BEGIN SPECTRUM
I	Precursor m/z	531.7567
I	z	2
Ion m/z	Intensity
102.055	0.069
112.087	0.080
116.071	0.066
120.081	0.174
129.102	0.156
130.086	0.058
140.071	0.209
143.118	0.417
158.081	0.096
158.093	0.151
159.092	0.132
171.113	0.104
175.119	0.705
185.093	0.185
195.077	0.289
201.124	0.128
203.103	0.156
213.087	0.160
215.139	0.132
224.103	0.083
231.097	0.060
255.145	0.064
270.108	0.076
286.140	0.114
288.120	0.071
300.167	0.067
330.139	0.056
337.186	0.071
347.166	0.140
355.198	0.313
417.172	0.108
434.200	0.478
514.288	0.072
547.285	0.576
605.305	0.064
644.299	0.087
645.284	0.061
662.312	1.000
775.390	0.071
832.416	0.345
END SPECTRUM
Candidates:
- ETGIDLSGDR - 0.99
Modifications: none
Calculated mass: 1061.4989 Da
Matched intensity: 70%
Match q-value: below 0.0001
Neutral mass: 1061.499 Da
Fragment ions: a1 (102.055); immonium R-NH3 (112.087); int. GI-CO (143.118); y1-NH3 (158.093); int. GI (171.113); y1 (175.119); int. LS (201.124); a2 (203.103); b2-H2O (213.087); b2 (231.097); b3-H2O (270.108); int. GID (286.140); b3 (288.120); y3-NH3 (330.139); y3 (347.166); y4-NH3 (417.172); y4 (434.200); y5 (547.285); y6-H2O (644.299); y6-NH3 (645.284); y6 (662.312); y7 (775.390); y8 (832.416)

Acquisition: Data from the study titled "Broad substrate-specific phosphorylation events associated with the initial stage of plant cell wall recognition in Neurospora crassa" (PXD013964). Organism of origin: Neurospora crassa. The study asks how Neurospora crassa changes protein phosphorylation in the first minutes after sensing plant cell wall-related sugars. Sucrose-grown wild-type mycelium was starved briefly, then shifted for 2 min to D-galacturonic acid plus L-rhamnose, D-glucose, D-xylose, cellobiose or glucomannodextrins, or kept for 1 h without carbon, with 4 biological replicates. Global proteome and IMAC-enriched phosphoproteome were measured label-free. Sample conditions: strain: FGSC 2489; genotype: wild type; medium: Vogel's salts, pre-grown on 2% sucrose; treatment: D-galacturonic acid + L-rhamnose; dose: 1 mM each; time: 2 minute. Cleaved with trypsin. The measurements were made on Q Exactive.